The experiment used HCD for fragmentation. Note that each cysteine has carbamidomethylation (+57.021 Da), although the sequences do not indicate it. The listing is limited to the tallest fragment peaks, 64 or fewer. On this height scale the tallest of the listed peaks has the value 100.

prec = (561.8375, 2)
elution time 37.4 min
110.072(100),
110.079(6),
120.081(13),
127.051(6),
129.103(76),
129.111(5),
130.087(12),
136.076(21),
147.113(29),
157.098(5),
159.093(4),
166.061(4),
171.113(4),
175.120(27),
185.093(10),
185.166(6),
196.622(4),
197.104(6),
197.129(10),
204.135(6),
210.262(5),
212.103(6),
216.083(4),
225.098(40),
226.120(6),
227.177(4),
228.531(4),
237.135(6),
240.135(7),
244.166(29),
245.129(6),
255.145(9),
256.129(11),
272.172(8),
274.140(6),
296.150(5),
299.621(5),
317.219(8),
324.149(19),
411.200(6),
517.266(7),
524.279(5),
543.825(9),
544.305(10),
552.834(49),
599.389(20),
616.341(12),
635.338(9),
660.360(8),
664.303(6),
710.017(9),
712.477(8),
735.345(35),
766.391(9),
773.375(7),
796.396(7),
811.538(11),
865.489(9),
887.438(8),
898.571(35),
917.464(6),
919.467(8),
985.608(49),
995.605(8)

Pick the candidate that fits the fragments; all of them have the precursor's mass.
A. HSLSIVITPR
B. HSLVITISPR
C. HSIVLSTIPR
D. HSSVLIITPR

The peptide is HSSVLIITPR (D).

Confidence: 99%
Fragment annotation: 175.120 y1, 272.172 y2, 599.389 y5, 712.477 y6, 811.538 y7, 898.571 y8, 985.608 y9, 225.098 b2, 411.200 b4, 524.279 b5, 255.145 y2-NH3, 197.104 a2, 552.834 precursor-H2O^2, 227.177 internal LI, 256.129 internal SSV-H2O, 274.140 internal SSV, 110.072 immonium H